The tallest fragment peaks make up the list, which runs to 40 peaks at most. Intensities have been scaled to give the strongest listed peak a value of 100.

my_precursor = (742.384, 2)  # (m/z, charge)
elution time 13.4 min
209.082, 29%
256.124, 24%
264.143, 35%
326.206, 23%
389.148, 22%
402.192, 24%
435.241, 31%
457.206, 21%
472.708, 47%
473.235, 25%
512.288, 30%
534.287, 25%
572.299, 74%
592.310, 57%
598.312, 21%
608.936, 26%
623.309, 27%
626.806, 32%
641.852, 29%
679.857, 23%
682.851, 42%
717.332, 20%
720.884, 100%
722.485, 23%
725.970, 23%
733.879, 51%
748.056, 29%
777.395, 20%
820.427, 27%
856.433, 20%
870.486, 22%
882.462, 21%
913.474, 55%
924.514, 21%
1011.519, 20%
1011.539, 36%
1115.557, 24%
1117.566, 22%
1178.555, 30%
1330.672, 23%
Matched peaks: none made
Peptide: none found
Observed mass: 1482.753 Da

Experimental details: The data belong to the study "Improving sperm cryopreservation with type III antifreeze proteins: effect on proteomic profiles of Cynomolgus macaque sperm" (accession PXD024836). Sample conditions: organism: Macaca fascicularis; material: sperm. Peptides were generated by digestion with trypsin. Measured on timsTOF Pro.